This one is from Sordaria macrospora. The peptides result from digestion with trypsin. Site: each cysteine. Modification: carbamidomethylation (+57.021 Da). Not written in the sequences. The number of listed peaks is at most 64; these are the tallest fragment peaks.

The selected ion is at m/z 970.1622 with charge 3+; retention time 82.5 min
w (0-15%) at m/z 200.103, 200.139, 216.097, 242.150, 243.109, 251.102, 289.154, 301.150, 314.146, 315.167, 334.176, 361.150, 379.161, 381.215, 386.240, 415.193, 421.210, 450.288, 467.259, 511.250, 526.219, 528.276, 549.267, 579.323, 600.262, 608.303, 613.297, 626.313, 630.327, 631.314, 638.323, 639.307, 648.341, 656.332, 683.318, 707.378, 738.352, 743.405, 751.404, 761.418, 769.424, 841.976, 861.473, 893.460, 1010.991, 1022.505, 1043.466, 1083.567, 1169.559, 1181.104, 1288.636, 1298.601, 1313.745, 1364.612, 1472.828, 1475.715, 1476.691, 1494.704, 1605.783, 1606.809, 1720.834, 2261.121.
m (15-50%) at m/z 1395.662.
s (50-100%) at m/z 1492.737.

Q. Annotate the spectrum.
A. int(AQ) (200.103), int(SQ) (216.097), int(LQ) (242.150), int(QN) (243.109), int(YS) (251.102), int(QTA) (301.150), int(AQN) (314.146), int(SQV) (315.167), b3 (334.176), int(YSQ-18) (361.150), int(YSQ) (379.161), int(TAQN) (415.193), b4 (421.210), y3 (450.288), b5 (549.267), y4 (579.323), int(PPEFE) (600.262), b6-18 (630.327), b6-17 (631.314), b6 (648.341), y5 (707.378), y11-17^2+ (738.352), b7-18 (743.405), b7 (761.418), y6 (893.460), y7 (1022.505), y8 (1169.559), y9 (1298.601), y10 (1395.662), y11-17 (1475.715), y11 (1492.737), y12 (1605.783), y18 (2261.121)

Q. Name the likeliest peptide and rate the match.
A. GLYSQVLQTAQNIPPEFEWQEFRK
Confidence: very high, 99%

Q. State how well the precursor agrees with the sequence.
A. Compared with the calculated m/z (970.1591), the error amounts to +3.2 ppm.

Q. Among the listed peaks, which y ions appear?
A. y3, y4, y5, y6, y7, y8, y9, y10, y11, y12 and y18.

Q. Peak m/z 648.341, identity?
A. Peak m/z 648.341 -> b6: the first 6 residues (GLYSQV), charge 1+.

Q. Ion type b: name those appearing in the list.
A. b3, b4, b5, b6 and b7.